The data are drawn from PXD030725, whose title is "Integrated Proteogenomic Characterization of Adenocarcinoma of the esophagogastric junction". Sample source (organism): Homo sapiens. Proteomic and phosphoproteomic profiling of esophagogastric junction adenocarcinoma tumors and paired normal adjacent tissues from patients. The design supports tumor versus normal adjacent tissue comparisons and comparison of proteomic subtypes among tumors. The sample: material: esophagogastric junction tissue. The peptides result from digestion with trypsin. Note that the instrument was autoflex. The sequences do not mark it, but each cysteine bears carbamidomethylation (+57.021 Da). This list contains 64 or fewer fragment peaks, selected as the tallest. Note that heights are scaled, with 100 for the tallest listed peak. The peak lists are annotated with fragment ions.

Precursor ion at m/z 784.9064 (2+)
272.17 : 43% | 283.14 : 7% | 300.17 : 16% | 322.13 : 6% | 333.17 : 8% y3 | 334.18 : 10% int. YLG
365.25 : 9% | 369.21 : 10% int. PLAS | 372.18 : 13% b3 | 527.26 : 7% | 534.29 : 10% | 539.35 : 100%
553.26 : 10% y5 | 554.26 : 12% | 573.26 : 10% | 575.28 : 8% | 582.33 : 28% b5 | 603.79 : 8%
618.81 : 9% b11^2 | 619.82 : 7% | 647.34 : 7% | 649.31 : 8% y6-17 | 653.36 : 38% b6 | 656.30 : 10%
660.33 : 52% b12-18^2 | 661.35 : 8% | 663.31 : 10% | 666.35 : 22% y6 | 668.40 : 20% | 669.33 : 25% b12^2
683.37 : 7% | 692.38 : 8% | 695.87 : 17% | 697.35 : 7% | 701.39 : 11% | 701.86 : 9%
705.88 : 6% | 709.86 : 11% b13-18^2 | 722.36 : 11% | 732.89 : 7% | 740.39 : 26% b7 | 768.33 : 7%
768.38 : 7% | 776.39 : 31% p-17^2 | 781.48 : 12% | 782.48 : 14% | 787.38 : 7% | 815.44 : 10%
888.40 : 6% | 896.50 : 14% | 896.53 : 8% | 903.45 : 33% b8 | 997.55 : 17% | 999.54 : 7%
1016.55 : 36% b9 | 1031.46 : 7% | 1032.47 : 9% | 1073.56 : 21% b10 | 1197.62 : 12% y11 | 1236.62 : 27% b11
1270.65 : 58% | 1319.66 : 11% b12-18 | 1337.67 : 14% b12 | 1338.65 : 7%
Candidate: KNEPLASYLGYTVN
Match confidence: 0.99
Elemental formula: C71H109N17O23
Precursor mass error: +6.4 ppm
Bond coverage: 9 of 13
From protein: Integrin alpha-1 (ITGA1, P56199)
Location: 428-441
Specificity: one end was not made by the enzyme
Stretches of unproven order: K1-E3, P4-L5, V13-N14